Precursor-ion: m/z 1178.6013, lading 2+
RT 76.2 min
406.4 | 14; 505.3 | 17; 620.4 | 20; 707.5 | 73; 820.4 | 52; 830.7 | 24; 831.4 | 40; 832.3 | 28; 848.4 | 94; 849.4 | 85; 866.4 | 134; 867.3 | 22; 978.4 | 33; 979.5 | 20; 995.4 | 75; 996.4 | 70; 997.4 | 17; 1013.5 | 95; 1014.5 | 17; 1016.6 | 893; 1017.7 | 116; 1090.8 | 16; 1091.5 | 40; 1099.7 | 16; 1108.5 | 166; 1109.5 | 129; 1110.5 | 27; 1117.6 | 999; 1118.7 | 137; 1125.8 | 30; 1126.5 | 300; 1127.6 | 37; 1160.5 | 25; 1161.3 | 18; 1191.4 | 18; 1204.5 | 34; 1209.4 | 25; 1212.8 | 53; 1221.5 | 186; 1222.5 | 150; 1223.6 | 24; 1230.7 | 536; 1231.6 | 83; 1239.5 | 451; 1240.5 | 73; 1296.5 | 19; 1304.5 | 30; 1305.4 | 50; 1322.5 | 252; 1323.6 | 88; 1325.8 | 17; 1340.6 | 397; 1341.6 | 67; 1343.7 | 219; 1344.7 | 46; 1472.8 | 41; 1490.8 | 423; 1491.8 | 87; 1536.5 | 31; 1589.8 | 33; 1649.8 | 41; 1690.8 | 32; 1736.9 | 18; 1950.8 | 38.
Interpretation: MNQYETVFILTPVLSDVQMK 99%
Modified residues: none
Precursor mass error: +1.1 ppm
Bond coverage: 11 of 19
Source protein: Small ribosomal subunit protein bS6 (rpsF, Q8A5S5)
Protein positions: 1-20
Protein's organism: Bacteroides thetaiotaomicron
Fragment matches:
406.4 | 14 (unknown); 505.3 | 17 (y4); 620.4 | 20 (unknown); 707.5 | 73 (y6); 820.4 | 52 (y7); 830.7 | 24 (unknown); 831.4 | 40 (unknown); 832.3 | 28 (unknown); 848.4 | 94 (b7-H2O); 849.4 | 85 (unknown); 866.4 | 134 (b7); 867.3 | 22 (b7 isotope); 978.4 | 33 (unknown); 979.5 | 20 (unknown); 995.4 | 75 (b8-H2O); 996.4 | 70 (unknown); 997.4 | 17 (unknown); 1013.5 | 95 (b8); 1014.5 | 17 (b8 isotope); 1016.6 | 893 (y9); 1017.7 | 116 (y9 isotope); 1090.8 | 16 (unknown); 1091.5 | 40 (unknown); 1099.7 | 16 (unknown); 1108.5 | 166 (b9-H2O); 1109.5 | 129 (unknown); 1110.5 | 27 (unknown); 1117.6 | 999 (y10); 1118.7 | 137 (y10 isotope); 1125.8 | 30 (unknown); 1126.5 | 300 (b9); 1127.6 | 37 (b9 isotope); 1160.5 | 25 (unknown); 1161.3 | 18 (unknown); 1191.4 | 18 (unknown); 1204.5 | 34 (unknown); 1209.4 | 25 (unknown); 1212.8 | 53 (y11-H2O); 1221.5 | 186 (b10-H2O); 1222.5 | 150 (b10-H2O isotope); 1223.6 | 24 (unknown); 1230.7 | 536 (y11); 1231.6 | 83 (y11 isotope); 1239.5 | 451 (b10); 1240.5 | 73 (b10 isotope); 1296.5 | 19 (unknown); 1304.5 | 30 (unknown); 1305.4 | 50 (unknown); 1322.5 | 252 (b11-H2O); 1323.6 | 88 (unknown); 1325.8 | 17 (y12-H2O); 1340.6 | 397 (b11); 1341.6 | 67 (b11 isotope); 1343.7 | 219 (y12); 1344.7 | 46 (y12 isotope); 1472.8 | 41 (y13-H2O); 1490.8 | 423 (y13); 1491.8 | 87 (y13 isotope); 1536.5 | 31 (unknown); 1589.8 | 33 (y14); 1649.8 | 41 (b14); 1690.8 | 32 (y15); 1736.9 | 18 (b15); 1950.8 | 38 (unknown).

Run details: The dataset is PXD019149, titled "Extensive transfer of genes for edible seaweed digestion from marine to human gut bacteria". The sample originates from Bacteroides thetaiotaomicron. Bacteroides thetaiotaomicron strain 3731 was grown on seaweed-derived carrageenan or galactose as the sole carbon source, in triplicate. Soluble, secreted and membrane proteomes were enriched and analysed by LC-MS/MS to find proteins used in seaweed polysaccharide degradation. The sample: strain: 3731. Peptides were produced with trypsin as the protease. The measurements used LTQ Orbitrap Classic as the mass spectrometer and CID for fragmentation. The fragment scans are low resolution (about ±0.5 m/z).